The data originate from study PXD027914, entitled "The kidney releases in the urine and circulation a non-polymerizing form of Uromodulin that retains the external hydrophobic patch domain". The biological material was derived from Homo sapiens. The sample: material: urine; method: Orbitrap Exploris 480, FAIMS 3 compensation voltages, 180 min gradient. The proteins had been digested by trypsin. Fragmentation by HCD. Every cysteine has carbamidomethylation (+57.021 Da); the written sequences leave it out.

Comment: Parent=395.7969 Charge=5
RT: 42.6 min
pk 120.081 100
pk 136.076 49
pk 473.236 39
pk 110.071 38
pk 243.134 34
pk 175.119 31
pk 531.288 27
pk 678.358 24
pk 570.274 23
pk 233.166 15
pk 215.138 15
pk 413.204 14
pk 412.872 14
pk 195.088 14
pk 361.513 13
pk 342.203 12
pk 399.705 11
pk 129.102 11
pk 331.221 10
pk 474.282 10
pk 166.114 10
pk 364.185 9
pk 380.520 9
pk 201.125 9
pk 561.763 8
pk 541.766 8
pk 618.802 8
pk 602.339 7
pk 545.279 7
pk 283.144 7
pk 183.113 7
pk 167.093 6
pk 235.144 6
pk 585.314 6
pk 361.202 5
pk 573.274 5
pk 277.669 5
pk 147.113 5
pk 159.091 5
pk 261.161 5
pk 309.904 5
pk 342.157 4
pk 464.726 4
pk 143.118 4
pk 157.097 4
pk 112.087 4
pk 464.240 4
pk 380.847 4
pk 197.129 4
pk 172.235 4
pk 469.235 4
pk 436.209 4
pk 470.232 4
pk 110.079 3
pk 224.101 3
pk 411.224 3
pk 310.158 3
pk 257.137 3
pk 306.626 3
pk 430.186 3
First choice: LEVYFSPGHFAHGSDRR
Reliability: 0.99
Alternatives: none found
Modifications: none
Molecular formula: C89H127N27O25
Monoisotopic mass: 1973.9496 Da
Error: -0.8 ppm
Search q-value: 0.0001
Taxon: Homo sapiens
Neutral mass: 1973.948 Da
Residues the ladder does not order: L1-E2, Y4-S6, H12-D15
Ion assignments:
ion	m/z
F immonium	120.081
Y immonium	136.076
y8++	473.236
H immonium	110.071
b2	243.134
y1	175.119
y10++	570.274
a2	215.138
y11+++ isotope	413.204
y11+++	412.872
int. GH	195.088
y9+++	361.513
b3	342.203
y7++	399.705
y2	331.221
y2++	166.114
y6++	364.185
y10+++	380.520
y10-NH3++	561.763
y9++	541.766
y11++	618.802
int. GH-CO	167.093
y5-NH3	573.274
int. GHF	342.157
y8-NH3++	464.726
R-NH3 immonium	112.087